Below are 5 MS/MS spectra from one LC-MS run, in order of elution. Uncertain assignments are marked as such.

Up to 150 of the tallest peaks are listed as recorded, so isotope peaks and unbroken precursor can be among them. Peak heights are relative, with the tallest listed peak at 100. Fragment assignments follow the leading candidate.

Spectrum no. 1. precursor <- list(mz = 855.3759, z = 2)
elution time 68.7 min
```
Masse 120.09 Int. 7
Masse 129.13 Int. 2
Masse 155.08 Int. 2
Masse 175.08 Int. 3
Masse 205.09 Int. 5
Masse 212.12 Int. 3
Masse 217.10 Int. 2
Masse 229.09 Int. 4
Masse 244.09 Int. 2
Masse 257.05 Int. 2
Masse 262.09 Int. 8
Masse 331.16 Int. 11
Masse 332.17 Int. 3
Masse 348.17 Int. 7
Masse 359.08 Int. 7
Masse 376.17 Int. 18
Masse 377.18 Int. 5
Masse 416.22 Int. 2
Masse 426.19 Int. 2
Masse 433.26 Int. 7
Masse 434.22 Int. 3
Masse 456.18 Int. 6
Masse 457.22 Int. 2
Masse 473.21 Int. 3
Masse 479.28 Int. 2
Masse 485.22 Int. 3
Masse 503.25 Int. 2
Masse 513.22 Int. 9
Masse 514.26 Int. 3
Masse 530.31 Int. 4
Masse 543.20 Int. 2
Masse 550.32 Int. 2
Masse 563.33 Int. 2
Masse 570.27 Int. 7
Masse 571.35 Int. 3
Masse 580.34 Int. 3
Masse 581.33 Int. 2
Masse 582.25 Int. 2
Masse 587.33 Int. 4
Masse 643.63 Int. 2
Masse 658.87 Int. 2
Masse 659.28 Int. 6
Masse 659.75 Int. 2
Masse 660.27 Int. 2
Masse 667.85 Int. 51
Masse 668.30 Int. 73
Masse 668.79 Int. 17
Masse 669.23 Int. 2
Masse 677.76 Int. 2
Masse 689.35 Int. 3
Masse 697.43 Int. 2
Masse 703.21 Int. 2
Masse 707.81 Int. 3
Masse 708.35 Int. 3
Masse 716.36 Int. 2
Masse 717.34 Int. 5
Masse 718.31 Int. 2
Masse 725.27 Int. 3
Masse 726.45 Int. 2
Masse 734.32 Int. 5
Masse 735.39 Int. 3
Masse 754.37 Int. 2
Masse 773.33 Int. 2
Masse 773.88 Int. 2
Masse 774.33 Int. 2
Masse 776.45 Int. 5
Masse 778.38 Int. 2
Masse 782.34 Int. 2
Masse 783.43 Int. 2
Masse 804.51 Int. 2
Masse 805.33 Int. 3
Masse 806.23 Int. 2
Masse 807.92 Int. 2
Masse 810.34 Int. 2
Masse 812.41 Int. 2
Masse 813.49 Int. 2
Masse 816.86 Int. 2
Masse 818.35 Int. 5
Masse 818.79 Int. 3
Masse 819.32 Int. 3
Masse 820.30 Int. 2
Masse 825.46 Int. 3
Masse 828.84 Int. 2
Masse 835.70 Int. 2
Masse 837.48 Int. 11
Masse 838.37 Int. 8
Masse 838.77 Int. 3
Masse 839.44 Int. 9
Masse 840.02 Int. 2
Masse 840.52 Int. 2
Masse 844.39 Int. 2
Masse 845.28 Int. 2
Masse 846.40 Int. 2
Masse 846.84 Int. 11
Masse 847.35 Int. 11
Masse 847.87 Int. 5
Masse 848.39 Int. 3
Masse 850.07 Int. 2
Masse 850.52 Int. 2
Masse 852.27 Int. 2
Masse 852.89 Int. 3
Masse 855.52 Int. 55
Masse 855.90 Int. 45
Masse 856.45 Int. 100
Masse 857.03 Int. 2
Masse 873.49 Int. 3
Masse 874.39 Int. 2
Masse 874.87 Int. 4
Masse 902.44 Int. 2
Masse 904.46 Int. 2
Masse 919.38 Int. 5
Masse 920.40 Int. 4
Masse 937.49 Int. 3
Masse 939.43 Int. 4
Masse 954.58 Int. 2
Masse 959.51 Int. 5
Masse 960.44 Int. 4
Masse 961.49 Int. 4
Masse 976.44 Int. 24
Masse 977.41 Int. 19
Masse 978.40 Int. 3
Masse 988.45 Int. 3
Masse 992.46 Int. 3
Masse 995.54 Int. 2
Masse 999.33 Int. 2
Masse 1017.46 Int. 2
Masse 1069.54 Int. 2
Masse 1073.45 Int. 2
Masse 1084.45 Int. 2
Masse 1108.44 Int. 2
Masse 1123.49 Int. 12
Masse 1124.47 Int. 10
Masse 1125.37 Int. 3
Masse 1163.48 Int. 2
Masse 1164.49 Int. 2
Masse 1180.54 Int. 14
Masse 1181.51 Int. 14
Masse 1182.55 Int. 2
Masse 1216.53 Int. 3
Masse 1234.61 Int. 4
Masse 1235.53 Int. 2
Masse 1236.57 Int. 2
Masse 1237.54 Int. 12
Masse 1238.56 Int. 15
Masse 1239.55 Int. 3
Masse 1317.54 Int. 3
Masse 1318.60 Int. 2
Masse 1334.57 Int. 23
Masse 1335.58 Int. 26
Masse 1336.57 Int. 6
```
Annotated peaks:
- y1 +R, 175.08
- y4 +GNS, 433.26
- y5 +F, 580.34
- y9, 919.38
- y10 +G, 976.44
- y11 +F, 1123.49
- y12 +G, 1180.54
- y13 +G, 1237.54
- y14 +P, 1334.57
- y14 2+, 668.30
- b2 +FG, 205.09
- b5 +GNP, 473.21
- b6 +G, 530.31
- b7 +G, 587.33
- b8 +F, 734.32
- b12, 1073.45
- y4-NH3, 416.22
- y8-NH3, 805.33
- y12-NH3, 1163.48
- b5-NH3, 456.18
- b6-NH3, 513.22
- b7-NH3, 570.27
- b8-H2O, 716.36
- b8-NH3, 717.34
- b9-H2O, 773.33
- a4, 348.17
- b3 or y2, 262.09
- b4 or y3, 376.17
- precursor-NH3 2+, 847.35
- y4 iso1, 434.22
- b5-NH3 iso1, 457.22
- b6-NH3 iso1, 514.26
- b7-NH3 iso1, 571.35
- b8-NH3 iso1, 718.31
- y8-NH3 iso1, 806.23
- y9 iso1, 920.40
- y10 iso1, 977.41
- y11 iso1, 1124.47
- y12-NH3 iso1, 1164.49
Match: FGGNPGGFGN[-17.0265]QGGFGNSR (0.40); or FGGNPGGFGNQ[-17.0265]GGFGNSR (0.15); or FGGNPGGFGNQGGFGN[-17.0265]SR (0.10)

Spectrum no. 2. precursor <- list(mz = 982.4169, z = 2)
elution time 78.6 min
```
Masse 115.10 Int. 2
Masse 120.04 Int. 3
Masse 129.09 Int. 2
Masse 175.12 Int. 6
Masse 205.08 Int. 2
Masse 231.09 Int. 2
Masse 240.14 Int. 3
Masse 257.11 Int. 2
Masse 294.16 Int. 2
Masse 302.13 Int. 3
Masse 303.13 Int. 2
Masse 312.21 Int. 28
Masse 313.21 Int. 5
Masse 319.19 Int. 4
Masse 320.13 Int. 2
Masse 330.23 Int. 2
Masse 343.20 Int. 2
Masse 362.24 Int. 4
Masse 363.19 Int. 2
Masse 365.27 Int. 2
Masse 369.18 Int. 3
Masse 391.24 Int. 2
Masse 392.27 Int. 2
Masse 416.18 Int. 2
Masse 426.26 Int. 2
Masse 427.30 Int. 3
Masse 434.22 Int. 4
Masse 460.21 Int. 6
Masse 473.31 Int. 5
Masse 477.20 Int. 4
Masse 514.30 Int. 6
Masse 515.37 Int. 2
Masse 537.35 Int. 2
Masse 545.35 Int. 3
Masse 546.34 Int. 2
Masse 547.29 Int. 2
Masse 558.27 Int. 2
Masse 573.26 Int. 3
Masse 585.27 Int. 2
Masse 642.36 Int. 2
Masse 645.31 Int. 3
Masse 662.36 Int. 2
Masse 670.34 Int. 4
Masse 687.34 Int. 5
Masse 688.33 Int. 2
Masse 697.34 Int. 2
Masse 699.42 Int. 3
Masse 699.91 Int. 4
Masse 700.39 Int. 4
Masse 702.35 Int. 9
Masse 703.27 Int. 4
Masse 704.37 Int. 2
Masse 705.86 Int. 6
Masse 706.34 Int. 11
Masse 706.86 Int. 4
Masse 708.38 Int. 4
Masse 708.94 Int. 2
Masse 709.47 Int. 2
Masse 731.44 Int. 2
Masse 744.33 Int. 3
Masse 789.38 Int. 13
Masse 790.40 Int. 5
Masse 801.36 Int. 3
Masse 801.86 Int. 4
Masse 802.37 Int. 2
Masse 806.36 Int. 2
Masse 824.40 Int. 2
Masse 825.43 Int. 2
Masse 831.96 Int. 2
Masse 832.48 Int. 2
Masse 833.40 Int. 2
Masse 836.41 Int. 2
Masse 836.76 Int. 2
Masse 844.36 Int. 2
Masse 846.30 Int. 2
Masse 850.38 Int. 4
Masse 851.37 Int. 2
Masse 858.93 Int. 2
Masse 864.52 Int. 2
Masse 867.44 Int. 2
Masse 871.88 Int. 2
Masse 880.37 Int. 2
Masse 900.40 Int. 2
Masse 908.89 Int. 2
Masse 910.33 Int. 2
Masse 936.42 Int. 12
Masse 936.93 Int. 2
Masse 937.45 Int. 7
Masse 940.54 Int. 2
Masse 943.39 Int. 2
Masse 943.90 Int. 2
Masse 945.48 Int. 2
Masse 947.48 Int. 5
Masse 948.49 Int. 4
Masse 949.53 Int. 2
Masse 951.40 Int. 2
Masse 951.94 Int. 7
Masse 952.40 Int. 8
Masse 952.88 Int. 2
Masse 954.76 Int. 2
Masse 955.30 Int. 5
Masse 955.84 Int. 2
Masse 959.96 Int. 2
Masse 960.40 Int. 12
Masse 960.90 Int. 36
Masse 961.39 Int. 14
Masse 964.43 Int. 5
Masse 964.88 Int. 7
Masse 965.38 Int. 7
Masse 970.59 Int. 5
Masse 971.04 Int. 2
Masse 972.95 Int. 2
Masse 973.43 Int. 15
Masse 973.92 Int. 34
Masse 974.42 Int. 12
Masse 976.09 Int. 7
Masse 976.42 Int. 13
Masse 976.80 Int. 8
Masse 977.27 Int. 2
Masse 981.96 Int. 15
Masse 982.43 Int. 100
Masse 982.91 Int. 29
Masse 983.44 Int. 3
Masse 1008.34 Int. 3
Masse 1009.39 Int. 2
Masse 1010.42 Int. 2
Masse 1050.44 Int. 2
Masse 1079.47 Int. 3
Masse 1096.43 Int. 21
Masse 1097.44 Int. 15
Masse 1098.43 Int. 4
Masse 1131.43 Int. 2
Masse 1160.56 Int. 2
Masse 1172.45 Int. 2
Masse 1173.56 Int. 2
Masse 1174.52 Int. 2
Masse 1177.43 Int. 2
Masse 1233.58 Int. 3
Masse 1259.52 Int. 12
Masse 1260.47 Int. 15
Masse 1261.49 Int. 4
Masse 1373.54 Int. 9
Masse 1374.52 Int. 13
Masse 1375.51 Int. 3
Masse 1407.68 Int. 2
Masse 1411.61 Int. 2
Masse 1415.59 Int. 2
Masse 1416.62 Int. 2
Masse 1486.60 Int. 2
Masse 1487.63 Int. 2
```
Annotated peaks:
- y1 +R, 175.12
- y2 +H, 312.21
- y3 +D, 427.30
- y4 +S, 514.30
- y5 +M, 645.31
- y6 +G, 702.35
- y7 +S, 789.38
- y8 +F, 936.42
- y9 +C[+57.0215], 1096.43
- y10 +Y, 1259.52
- y11 +N[+0.9840], 1374.52
- y12 +L, 1487.63
- y12 2+, 744.33
- y13 2+ +D, 801.86
- b2 +FG, 205.08
- b6, 704.37
- b7 +Y, 867.44
- y2-H2O, 294.16
- y9-NH3, 1079.47
- b3-H2O, 343.20
- b6-NH3, 687.34
- b7-NH3, 850.38
- b8-NH3, 1010.42
- a10, 1233.58
- y4 iso1, 515.37
- b6-NH3 iso1, 688.33
- y6 iso1, 703.27
- y7 iso1, 790.40
- b7-NH3 iso1, 851.37
- y9 iso1, 1097.44
- y11 iso1, 1375.51
Match: FGRDLN[+0.9840]YC[+57.0215]FSGMSDHR selected as M+1 (0.85)
Mods: deamidation on N6 and carbamidomethylation on C8; Formula: C83H119N25O27S2; Backbone bonds with an ion: 14 of 15; Residues the ladder does not order: F1-G2

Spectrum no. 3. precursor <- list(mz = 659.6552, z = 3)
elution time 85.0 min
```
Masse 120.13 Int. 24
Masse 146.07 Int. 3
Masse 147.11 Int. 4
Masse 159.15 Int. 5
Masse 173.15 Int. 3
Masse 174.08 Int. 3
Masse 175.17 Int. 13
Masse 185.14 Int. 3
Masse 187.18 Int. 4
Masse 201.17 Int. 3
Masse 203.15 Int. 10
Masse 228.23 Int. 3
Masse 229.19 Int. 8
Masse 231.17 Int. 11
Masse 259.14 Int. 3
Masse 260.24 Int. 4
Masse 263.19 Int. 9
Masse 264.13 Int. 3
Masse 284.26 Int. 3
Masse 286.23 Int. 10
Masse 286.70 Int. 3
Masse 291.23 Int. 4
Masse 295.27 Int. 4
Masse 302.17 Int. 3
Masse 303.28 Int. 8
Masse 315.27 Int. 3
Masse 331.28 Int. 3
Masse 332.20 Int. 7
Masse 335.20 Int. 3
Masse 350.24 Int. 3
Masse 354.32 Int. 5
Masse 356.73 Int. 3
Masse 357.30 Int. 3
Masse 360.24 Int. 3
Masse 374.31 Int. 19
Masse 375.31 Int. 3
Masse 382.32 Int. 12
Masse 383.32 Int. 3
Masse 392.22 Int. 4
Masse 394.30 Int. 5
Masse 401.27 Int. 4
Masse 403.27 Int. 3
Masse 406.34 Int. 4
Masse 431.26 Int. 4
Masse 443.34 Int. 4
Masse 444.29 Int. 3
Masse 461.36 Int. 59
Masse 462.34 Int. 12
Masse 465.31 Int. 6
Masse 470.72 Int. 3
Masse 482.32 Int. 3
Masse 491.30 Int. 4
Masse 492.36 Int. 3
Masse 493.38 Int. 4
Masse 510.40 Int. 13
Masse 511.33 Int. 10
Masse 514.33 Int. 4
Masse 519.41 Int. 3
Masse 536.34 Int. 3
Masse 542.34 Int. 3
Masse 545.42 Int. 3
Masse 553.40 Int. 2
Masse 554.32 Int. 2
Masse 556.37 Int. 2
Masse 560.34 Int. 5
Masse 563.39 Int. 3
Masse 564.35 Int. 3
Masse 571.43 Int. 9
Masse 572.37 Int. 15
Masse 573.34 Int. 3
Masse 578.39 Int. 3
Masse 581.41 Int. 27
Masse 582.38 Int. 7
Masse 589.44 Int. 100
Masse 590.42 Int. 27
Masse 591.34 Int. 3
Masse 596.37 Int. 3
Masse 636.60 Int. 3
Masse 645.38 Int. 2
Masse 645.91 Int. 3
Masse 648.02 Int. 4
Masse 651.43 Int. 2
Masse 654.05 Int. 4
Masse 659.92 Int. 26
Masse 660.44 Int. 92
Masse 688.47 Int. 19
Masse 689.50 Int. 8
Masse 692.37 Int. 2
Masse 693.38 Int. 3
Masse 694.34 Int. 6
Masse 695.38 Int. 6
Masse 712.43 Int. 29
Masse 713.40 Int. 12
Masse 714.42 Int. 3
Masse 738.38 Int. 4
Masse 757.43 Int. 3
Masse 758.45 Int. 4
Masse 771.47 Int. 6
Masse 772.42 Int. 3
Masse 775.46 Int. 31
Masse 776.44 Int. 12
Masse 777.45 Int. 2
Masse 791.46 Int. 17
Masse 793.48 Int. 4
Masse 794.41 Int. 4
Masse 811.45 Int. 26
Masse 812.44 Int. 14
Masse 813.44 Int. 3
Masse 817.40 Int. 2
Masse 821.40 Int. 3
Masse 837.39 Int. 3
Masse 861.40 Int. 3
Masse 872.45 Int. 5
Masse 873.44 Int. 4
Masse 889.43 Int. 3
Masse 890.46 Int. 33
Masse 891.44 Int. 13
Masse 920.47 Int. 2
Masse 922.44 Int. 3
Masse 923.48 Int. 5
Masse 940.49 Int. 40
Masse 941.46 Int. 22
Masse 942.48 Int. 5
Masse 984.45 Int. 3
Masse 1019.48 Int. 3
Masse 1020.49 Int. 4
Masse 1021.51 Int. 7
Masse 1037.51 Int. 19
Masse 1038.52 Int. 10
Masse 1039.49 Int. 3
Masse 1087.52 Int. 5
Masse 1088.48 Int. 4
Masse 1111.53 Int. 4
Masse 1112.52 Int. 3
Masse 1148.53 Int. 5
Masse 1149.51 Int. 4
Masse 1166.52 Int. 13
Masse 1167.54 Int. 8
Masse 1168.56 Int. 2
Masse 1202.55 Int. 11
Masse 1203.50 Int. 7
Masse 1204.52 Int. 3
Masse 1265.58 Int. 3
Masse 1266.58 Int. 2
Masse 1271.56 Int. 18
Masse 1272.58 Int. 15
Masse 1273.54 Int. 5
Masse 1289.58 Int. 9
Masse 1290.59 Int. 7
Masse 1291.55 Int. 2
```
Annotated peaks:
- y1 +R, 175.17
- y2 +Q, 303.28
- y3 +A, 374.31
- y4 +S, 461.36
- y4 2+, 231.17
- y5 +Q, 589.44
- y6 +V, 688.47
- y7 +S, 775.46
- y8 +D, 890.46
- y9 +F, 1037.51
- y10 +E, 1166.52
- y11 +V, 1265.58
- b4, 382.32
- b6 +QA, 581.41
- b7 +M, 712.43
- b8 +V, 811.45
- b9 +E, 940.49
- b10 +F, 1087.52
- b11 +D, 1202.55
- b12 +S, 1289.58
- y2-NH3, 286.23
- y4-H2O, 443.34
- y5-H2O, 571.43
- y5-NH3, 572.37
- y7-H2O, 757.43
- y8-H2O, 872.45
- b6-H2O, 563.39
- b6-NH3, 564.35
- b5 or y9-H2O 2+, 510.40
- Imm-F, 120.13
- y3 iso1, 375.31
- b4 iso1, 383.32
- y4 iso1, 462.34
- y5-NH3 iso1, 573.34
- b6 iso1, 582.38
- y5 iso1, 590.42
- y6 iso1, 689.50
- b7 iso1, 713.40
- y7 iso1, 776.44
- b8 iso1, 812.44
- y8 iso1, 891.44
- b9 iso1, 941.46
- y9 iso1, 1038.52
- b10 iso1, 1088.48
- y10 iso1, 1167.54
- b11 iso1, 1203.50
- y11 iso1, 1266.58
- b12 iso1, 1290.59
Match: KN[-17.0265]GVQAMVEFDSVQSAQR (0.65); or KNGVQ[-17.0265]AMVEFDSVQSAQR (0.10)

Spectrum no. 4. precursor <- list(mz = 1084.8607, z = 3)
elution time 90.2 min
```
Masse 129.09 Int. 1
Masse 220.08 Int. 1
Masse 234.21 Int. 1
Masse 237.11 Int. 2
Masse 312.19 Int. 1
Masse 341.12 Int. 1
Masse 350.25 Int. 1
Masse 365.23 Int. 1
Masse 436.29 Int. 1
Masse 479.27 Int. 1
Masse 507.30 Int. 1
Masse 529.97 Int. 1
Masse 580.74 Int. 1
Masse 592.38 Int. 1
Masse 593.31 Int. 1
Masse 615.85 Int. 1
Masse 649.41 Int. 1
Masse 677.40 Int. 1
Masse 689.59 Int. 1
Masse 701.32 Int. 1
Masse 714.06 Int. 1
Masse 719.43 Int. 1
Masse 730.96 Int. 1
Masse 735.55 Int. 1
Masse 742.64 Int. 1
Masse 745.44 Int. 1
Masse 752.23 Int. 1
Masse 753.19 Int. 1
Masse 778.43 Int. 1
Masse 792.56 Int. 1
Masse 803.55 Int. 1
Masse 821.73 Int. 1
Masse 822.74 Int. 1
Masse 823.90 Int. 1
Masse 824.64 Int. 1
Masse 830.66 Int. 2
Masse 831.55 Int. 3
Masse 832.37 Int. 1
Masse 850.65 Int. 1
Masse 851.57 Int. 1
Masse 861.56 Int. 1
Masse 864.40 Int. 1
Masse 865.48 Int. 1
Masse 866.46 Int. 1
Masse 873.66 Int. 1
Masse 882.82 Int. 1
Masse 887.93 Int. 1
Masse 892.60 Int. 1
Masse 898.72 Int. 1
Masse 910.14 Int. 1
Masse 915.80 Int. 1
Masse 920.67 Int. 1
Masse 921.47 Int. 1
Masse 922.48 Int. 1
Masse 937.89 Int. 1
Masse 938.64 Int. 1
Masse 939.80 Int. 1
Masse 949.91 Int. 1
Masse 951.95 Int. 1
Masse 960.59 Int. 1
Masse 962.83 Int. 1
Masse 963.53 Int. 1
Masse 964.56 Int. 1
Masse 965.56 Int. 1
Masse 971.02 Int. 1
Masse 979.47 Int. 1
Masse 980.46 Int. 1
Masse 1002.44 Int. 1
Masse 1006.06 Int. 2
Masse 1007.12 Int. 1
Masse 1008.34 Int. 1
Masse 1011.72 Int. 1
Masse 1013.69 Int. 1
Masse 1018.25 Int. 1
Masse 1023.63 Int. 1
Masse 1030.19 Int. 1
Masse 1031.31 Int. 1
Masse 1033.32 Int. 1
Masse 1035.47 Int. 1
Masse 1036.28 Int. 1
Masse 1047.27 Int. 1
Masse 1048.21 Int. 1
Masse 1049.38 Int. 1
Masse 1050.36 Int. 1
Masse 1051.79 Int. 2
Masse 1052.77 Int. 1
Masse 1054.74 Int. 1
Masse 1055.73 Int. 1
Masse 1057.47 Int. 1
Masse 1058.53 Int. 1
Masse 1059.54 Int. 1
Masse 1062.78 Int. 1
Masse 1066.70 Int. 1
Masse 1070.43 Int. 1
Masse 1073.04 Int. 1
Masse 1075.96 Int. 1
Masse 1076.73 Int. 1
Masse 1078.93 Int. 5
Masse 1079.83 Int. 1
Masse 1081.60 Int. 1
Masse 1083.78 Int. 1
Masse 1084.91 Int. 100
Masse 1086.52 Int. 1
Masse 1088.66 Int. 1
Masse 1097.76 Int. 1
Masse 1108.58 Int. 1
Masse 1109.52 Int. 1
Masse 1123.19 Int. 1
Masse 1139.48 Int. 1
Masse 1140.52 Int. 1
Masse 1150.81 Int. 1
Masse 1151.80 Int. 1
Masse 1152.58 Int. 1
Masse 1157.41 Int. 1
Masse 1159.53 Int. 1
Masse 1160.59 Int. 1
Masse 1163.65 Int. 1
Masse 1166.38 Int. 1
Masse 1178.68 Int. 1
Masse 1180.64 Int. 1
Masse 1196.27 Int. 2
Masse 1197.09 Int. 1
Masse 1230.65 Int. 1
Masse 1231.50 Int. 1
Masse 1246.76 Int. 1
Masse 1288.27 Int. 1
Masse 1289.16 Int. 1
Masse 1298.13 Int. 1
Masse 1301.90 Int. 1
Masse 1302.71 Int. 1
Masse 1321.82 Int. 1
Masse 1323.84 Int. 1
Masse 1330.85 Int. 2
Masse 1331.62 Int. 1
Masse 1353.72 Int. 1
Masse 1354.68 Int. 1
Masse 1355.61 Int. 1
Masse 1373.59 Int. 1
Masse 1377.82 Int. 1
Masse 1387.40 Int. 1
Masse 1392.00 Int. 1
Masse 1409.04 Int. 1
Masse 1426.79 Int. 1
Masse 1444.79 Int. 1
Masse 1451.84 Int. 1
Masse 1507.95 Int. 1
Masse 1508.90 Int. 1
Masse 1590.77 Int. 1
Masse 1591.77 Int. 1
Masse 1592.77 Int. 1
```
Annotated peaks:
- y2 +SK, 234.21
- y3 +M, 365.23
- y4 +A, 436.29
- y5 +A, 507.30
- y7 +AV, 677.40
- y8 +D, 792.56
- y9 +E, 921.47
- y10 +H, 1058.53
- y11 +T, 1159.53
- y12 +A, 1230.65
- y12 2+, 615.85
- y13 +F, 1377.82
- y13 2+, 689.59
- y15 2+ +VE, 803.55
- y23 2+, 1196.27
- y26 2+ +GPD, 1330.85
- y27 2+ +I, 1387.40
- y28 2+ +E, 1451.84
- y29 3+ +I, 1006.06
- y30 3+ +H, 1051.79
- b2 +VH, 237.11
- b3 +I, 350.25
- b4 +E, 479.27
- b5 +I, 592.38
- b6 +G, 649.41
- b8 +PD, 861.56
- b14 2+, 730.96
- b16 2+ +AD, 823.90
- b17 2+ +V, 873.66
- b19 2+ +EF, 1011.72
- b20 2+ +A, 1047.27
- b21 2+ +T, 1097.76
- b24 2+ +HED, 1288.27
- b25 2+ +A, 1323.84
- b27 2+ +VA, 1409.04
- y1-H2O, 129.09
- y18-H2O 2+, 951.95
- b21-H2O 2+, 1088.66
- a12, 1246.76
- precursor-H2O 3+, 1078.93
- b5 iso1, 593.31
- y10 iso1, 1059.54
- y11 iso1, 1160.59
- y12 iso1, 1231.50
Match: VHIEIGPDGRVTGEADVEFATHEDAVAAMSK selected as M+1 (0.95)
Mods: none; Formula: C139H219N39O49S; Backbone bonds with an ion: 22 of 30; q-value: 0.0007; Residues the ladder does not order: P7-D8, G9-E14, A15-D16, S30-K31

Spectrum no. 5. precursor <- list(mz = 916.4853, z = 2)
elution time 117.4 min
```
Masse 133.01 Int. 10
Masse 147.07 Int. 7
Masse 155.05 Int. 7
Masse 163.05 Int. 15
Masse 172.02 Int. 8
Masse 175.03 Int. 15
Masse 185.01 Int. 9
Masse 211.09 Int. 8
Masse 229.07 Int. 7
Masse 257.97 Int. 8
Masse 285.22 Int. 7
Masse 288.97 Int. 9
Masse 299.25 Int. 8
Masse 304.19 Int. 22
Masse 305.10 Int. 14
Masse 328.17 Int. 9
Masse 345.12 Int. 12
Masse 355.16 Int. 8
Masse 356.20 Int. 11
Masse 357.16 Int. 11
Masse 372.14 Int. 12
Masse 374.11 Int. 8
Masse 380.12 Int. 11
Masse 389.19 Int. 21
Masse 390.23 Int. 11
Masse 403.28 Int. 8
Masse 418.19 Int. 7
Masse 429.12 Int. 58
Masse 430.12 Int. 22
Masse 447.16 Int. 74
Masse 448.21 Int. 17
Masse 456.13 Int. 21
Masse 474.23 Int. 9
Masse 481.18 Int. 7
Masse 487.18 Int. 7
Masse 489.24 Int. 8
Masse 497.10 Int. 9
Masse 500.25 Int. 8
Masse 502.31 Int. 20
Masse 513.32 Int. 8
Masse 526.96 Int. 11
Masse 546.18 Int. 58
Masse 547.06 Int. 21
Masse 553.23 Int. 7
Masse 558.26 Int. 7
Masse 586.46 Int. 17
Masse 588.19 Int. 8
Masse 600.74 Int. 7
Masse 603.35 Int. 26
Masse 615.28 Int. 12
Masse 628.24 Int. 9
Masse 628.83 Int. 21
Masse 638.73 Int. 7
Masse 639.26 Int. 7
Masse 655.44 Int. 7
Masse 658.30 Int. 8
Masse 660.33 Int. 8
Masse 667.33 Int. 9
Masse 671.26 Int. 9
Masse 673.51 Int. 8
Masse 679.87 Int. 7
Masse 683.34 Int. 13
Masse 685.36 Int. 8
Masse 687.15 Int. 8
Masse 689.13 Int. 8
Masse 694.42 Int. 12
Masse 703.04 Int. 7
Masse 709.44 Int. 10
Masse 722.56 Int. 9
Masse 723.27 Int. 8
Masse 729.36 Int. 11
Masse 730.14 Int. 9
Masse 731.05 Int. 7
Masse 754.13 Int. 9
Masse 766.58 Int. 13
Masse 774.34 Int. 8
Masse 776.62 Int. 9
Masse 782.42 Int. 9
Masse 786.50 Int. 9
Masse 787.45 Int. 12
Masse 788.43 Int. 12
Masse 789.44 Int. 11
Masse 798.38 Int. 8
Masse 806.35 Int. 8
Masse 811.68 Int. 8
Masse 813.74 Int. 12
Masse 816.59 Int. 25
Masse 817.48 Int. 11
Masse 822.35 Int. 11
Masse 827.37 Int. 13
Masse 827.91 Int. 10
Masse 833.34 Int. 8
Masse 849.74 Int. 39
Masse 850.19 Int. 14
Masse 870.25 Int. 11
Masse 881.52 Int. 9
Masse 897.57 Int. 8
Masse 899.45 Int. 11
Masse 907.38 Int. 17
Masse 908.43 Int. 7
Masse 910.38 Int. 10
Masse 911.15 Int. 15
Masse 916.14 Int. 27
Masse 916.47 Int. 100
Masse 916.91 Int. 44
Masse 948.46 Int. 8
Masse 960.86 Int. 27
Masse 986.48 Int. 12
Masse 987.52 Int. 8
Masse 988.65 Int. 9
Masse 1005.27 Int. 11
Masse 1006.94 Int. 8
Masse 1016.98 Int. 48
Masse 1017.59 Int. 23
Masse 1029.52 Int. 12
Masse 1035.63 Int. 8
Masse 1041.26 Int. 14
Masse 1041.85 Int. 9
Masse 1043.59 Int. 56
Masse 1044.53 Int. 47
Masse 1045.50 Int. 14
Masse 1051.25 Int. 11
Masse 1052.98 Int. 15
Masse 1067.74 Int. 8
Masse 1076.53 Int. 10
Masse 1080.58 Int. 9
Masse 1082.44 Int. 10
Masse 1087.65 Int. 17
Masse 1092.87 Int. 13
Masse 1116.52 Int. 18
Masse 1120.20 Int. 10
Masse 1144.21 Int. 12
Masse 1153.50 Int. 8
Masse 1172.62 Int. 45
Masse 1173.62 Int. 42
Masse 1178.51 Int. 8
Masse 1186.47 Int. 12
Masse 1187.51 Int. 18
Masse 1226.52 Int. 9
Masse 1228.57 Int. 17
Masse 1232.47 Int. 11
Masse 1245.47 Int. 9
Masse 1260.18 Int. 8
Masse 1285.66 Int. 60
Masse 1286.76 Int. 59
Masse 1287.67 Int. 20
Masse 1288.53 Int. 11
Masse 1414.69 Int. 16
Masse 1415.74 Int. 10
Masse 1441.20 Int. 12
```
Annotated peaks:
- y3 +TIR, 389.19
- y4 +L, 502.31
- y5 +T, 603.35
- y7 +NV, 816.59
- y9 +GL, 986.48
- y10 +G, 1043.59
- y11 +E, 1172.62
- y12 +I, 1285.66
- b6, 660.33
- y3-NH3, 372.14
- y6-NH3, 685.36
- a1, 147.07
- b1 or y1, 175.03
- precursor-H2O 2+, 907.38
- y7 iso1, 817.48
- y9 iso1, 987.52
- y10 iso1, 1044.53
- y11 iso1, 1173.62
- y12 iso1, 1286.76
Match: [+43.0058]-MDTGVIEGGLNVTLTIR (0.70)

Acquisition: The sample was prepared from Homo sapiens. The proteins were cleaved with trypsin. Instrument: Orbitrap Fusion Lumos (fragmentation by HCD). Fragment m/z values are accurate only to about 0.5.